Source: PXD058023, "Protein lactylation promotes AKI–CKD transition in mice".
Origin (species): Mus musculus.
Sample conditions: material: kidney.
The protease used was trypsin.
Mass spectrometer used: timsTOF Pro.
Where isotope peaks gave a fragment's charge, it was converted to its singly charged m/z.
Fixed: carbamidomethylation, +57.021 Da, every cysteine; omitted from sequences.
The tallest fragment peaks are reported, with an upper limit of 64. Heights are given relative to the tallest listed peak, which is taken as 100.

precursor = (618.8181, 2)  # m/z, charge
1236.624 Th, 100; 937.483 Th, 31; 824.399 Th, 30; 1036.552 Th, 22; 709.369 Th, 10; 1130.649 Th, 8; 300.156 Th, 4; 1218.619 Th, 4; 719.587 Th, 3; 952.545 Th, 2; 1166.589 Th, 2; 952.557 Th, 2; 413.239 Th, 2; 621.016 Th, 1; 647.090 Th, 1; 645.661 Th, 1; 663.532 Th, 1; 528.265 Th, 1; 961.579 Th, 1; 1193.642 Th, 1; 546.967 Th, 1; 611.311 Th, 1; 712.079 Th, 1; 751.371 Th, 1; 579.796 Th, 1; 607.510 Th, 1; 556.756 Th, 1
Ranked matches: {"AEVLDSTK[+72.0211]SSK": "speculative, 30%", "AEVLDSTKSSK[+72.0211]": "speculative, 10%"}
Measured neutral mass: 1235.622 Da
Explained peaks (best match):
1236.624 Th, 100 <parent+>; 937.483 Th, 31 <y8+>; 824.399 Th, 30 <y7+>; 1036.552 Th, 22 <y9+>; 709.369 Th, 10 <y6+>; 1130.649 Th, 8 <none>; 300.156 Th, 4 <b3+>; 1218.619 Th, 4 <none>; 719.587 Th, 3 <none>; 952.545 Th, 2 <none>; 1166.589 Th, 2 <none>; 952.557 Th, 2 <none>; 413.239 Th, 2 <b4+>; 621.016 Th, 1 <none>; 647.090 Th, 1 <none>; 645.661 Th, 1 <none>; 663.532 Th, 1 <none>; 528.265 Th, 1 <b5+>; 961.579 Th, 1 <none>; 1193.642 Th, 1 <none>; 546.967 Th, 1 <none>; 611.311 Th, 1 <none>; 712.079 Th, 1 <none>; 751.371 Th, 1 <none>; 579.796 Th, 1 <none>; 607.510 Th, 1 <none>; 556.756 Th, 1 <none>